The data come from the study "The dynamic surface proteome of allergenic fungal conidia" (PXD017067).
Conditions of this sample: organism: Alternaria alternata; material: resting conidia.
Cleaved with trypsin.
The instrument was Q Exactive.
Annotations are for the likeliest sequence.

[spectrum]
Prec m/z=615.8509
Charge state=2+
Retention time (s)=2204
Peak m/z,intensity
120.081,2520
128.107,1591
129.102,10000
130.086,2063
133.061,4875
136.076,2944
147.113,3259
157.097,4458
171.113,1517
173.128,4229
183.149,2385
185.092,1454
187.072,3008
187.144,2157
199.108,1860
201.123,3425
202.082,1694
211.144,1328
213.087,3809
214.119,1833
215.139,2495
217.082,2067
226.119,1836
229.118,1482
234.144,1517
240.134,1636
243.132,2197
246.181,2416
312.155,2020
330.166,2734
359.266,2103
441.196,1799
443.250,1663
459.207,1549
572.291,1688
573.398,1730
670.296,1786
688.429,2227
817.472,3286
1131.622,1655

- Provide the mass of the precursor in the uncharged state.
  By the relation M = (m/z − 1.00728) × 2, M is 1229.687 Da.

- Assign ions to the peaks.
  147.113 is y1 +K, 246.181 is y2 +V, 359.266 is y3 +L, 573.398 is y5 +TL, 688.429 is y6 +D, 817.472 is y7 +E, 1131.622 is y11, 157.097 is b2 +VG, 214.119 is b3 +G, 130.086 is y1-NH3, 129.102 is a2, 202.082 is GGS internal, 312.155 is SLE-H2O internal, 330.166 is SLE internal, 443.250 is DTLL internal, 459.207 is LEDT internal

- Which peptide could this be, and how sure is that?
  VGGSLEDTLLVK (0.99)